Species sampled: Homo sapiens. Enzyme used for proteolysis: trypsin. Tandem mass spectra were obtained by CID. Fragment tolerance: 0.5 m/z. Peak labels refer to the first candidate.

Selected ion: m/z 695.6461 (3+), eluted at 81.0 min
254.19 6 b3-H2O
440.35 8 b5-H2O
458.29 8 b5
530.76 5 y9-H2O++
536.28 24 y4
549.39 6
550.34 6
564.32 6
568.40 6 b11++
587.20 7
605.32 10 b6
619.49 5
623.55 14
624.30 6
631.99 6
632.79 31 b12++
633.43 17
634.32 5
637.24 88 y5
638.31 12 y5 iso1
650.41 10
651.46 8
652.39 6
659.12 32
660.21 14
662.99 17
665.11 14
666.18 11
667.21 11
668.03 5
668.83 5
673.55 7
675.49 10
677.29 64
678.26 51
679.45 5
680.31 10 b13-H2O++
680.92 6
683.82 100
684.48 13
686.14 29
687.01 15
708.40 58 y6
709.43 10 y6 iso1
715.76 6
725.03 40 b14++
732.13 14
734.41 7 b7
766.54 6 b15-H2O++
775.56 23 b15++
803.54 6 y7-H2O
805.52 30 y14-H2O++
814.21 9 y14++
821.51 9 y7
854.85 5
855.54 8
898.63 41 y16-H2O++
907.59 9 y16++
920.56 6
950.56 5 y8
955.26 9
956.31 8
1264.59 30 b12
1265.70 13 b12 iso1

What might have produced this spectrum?
GTLSVM[+15.9949]EDSAQEIATC[+57.0215]NSR 99%

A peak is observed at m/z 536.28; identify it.
m/z 536.28 represents y4, namely the last 4 residues (CNSR), charge 1+.